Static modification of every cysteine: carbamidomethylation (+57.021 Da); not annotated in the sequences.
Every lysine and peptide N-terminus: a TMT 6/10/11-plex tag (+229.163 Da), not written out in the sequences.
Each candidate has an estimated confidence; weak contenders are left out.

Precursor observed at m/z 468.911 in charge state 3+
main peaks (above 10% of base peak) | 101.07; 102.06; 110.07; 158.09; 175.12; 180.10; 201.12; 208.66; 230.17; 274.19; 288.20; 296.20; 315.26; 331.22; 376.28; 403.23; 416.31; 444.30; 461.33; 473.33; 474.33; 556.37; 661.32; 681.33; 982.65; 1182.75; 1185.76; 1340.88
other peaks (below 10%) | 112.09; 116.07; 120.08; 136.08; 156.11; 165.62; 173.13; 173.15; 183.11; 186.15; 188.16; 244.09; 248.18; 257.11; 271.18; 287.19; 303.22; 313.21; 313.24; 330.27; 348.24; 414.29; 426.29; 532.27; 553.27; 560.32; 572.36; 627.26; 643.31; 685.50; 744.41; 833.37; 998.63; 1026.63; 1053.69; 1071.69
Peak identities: 175.12 y1 | 288.20 y2 | 403.23 y3 | 532.27 y4 | 661.32 y5 | 833.37 y7 | 331.22 b1 | 444.30 b2 | 572.36 b3 | 744.41 b5 | 158.09 y1-NH3 | 271.18 y2-NH3 | 643.31 y5-H2O | 426.29 b2-H2O | 303.22 a1 | 416.31 a2 | 101.07 imm. Q | 102.06 imm. E | 112.09 imm. R-NH3 | 230.17 whole tag
Potential peptides:
#1 TIQGDEEDLR (confident)
Mods: only the fixed ones | Chemical formula: C55[13C]4H98N15[15N]O23 | Calculated monoisotopic mass: 1403.7095 Da | Matched intensity: 48% | From protein: Alpha-soluble NSF attachment protein (NAPA, P54920) | Location: 286-295 | Species: Homo sapiens | Order taken from the database: G4-D5

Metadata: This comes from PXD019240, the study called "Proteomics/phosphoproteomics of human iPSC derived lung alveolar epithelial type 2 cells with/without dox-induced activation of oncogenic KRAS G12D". Derived from Homo sapiens. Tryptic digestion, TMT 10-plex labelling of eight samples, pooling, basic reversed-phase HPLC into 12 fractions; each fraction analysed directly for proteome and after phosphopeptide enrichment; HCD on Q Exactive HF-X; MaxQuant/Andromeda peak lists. The sample: strain: iPSC line with NKX2-1 GFP and SFTPC tdTomato reporters; material: iPSC-derived alveolar epithelial type 2 cells; genotype: doxycycline-inducible KRAS G12D in AAVS1; extract: whole proteome; tmt mix: doxycycline vs vehicle. Protein cleavage by trypsin. Instrument = Q Exactive HF-X. Multiply charged fragments may be listed at their singly charged m/z, since the data were charge-deconvoluted.